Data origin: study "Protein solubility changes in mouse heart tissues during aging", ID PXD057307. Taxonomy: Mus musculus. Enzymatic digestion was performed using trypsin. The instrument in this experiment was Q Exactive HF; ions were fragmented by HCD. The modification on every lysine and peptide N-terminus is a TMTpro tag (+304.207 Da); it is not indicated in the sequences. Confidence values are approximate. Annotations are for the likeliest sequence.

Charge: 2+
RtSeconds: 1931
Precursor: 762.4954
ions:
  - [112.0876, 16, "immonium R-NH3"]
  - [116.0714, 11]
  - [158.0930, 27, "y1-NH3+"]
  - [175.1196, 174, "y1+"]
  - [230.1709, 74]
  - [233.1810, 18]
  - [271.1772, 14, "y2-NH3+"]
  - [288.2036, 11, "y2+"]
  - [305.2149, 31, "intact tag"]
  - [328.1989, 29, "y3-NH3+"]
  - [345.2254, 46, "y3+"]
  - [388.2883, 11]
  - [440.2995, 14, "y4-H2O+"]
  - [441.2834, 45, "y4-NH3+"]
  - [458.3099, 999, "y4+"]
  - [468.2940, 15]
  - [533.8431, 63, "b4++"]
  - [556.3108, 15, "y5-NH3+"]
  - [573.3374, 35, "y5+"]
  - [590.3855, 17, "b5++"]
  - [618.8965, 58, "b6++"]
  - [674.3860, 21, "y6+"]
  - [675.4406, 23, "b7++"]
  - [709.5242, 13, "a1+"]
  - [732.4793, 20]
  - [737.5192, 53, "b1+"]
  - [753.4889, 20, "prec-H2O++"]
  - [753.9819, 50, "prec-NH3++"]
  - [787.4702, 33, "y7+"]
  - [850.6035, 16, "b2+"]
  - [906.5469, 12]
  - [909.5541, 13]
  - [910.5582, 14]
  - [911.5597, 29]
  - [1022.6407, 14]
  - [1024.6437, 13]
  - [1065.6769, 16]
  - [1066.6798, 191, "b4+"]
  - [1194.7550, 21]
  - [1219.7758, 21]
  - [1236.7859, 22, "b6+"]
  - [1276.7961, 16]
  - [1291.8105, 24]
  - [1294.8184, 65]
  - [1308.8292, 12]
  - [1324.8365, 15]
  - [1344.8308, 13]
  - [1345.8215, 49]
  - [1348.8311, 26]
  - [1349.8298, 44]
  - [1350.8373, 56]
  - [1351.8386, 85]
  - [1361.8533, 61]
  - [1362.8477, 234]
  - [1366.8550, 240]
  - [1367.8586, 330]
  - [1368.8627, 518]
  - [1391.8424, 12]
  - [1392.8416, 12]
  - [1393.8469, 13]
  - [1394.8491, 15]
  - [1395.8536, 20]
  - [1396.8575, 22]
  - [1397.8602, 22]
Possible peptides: {"KLTDIGIR": "firm, 99%"}
Modified residues: only the fixed ones; Precursor error: +4.6 ppm; Share of listed intensity explained: 48%; Cleavages seen: 7 of 7; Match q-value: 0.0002